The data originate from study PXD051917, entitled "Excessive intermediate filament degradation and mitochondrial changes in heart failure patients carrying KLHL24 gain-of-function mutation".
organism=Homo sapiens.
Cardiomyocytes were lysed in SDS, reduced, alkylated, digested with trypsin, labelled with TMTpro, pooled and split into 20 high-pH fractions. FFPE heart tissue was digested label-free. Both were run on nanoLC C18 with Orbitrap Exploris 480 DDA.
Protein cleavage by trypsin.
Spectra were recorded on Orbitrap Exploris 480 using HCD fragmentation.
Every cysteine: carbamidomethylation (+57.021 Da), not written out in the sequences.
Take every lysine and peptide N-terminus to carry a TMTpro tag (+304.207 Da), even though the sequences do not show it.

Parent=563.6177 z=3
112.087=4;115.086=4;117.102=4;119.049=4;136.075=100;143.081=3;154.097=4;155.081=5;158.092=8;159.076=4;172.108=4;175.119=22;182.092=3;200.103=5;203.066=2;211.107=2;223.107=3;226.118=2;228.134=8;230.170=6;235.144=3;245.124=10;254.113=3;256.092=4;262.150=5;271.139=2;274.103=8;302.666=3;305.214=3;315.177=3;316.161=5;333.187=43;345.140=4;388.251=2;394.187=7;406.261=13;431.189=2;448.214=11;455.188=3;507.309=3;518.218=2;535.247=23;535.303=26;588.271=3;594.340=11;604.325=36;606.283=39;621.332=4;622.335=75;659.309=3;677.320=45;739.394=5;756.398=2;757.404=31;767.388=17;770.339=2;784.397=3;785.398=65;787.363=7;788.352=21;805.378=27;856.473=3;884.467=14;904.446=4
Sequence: TESYVQAASDASR (0.99)
Calculated mass: 1687.8338 Da
Precursor mass error: -1.5 ppm
Explained intensity: 92%
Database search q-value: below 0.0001
Taxon: Homo sapiens
Observed mass: 1687.831 Da
Residues the ladder does not order: none
Matched peaks:
y1 +R 175.119
y2 +S 262.150
y3 +A 333.187
y4 +D 448.214
y5 +S 535.247
y6 +A 606.283
y7 +A 677.320
y8 +Q 805.378
y9 +V 904.446
b1 +T 406.261
b2 +E 535.303
b3 +S 622.335
b4 +Y 785.398
b5 +V 884.467
y1-NH3 158.092
y2-NH3 245.124
y3-H2O 315.177
y3-NH3 316.161
y4-NH3 431.189
y5-NH3 518.218
y6-H2O 588.271
y7-H2O 659.309
y8-H2O 787.363
y8-NH3 788.352
y8-H2O++ 394.187
b3-H2O 604.325
b4-H2O 767.388
a2 507.309
a3 594.340
a4 757.404
a5 856.473
internal AA-CO 115.086
internal AA 143.081
internal AS 159.076
internal QA-CO 172.108
internal QA 200.103
internal SD 203.066
internal VQ 228.134
internal ASD-H2O 256.092
internal QAA 271.139
internal ASD 274.103
internal AASD 345.140
imm(R-NH3) 112.087
imm(Y) 136.075
cleaved tag 305.214